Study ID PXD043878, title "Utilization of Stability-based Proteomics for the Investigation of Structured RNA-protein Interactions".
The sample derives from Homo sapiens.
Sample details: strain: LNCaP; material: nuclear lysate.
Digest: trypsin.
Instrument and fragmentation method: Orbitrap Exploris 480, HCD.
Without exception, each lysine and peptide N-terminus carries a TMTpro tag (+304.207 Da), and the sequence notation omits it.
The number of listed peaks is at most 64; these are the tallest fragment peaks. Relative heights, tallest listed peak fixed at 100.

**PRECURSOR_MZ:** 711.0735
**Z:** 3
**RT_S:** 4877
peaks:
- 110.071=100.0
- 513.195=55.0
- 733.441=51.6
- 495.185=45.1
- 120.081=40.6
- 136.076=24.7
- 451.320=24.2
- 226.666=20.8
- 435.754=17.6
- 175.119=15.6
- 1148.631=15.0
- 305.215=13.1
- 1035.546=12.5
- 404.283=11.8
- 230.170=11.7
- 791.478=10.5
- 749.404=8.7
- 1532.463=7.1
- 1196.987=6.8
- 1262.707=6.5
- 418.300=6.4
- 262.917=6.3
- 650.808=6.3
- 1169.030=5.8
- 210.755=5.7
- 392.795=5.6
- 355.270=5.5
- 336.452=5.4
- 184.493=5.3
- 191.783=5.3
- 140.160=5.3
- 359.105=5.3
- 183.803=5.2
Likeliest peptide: VTLDHIIEDALVVSFR 90%
Molecular formula: C91[13C]7H160N22[15N]2O28
Monoisotopic mass: 2130.2009 Da
Error: -1.1 ppm
Intensity explained: 50%
Protein match: PWWP domain-containing protein 2A (PWWP2A, Q96N64)
Protein's organism: Homo sapiens
Precursor neutral mass: 2130.199 Da
Order not fixed by the main ion series: T2-D4, E8-D9, A10-F15
Matched peaks:
175.119	y1
791.478	y7
1035.546	y9
1148.631	y10
404.283	b1
733.441	b4
435.754	b5++
110.071	immonium H
120.081	immonium F
305.215	intact tag